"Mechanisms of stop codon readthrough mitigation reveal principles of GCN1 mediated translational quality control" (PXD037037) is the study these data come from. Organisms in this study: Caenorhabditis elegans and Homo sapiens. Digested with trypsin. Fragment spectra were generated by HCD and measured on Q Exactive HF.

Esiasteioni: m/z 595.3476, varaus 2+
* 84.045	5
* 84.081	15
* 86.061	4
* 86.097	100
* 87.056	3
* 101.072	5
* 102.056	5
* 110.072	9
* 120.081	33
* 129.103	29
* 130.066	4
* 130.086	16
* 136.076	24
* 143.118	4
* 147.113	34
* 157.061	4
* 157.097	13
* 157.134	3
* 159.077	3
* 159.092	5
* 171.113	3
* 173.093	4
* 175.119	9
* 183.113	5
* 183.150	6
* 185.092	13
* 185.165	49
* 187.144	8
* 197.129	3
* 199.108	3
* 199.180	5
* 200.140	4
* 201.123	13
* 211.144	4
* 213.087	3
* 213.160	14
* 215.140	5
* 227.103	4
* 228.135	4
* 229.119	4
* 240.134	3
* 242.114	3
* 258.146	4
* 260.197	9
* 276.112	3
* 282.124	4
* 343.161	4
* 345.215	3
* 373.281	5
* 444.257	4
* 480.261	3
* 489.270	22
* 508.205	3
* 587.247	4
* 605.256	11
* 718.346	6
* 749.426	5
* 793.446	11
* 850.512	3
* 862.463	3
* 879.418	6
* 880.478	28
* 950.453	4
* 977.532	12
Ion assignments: {"147.113": "y(1)", "260.197": "y(2)", "373.281": "y(3)", "793.446": "y(7)", "880.478": "y(8)", "977.532": "y(9)", "489.270": "y(9)++", "213.160": "b(2)", "129.103": "y(1)-H2O", "130.086": "y(1)-NH3", "862.463": "y(8)-H2O", "480.261": "y(9)-H2O++", "185.165": "a(2)", "157.097": "internal-PS-CO", "159.077": "internal-GT", "185.092": "internal-PS", "197.129": "internal-VP", "201.123": "internal-DI-CO", "229.119": "internal-DI", "242.114": "internal-PSG", "343.161": "internal-PSGT", "605.256": "internal-PSGTFD", "84.081": "immonium K-NH3", "86.097": "immonium L/I", "120.081": "immonium F"}
Possible identities:
1) LVPSGTFDILK (secure, 99%)
Elemental formula: C56H92N12O16
Calculated mass: 1188.6754 Da
Bonds covered: 6 of 10
From protein: ER membrane protein complex subunit 1 (emc-1, H2L0C0)
Residues: 900-910
Protein's organism: Caenorhabditis elegans
Order not shown by the fragments: L1-V2, G5-D8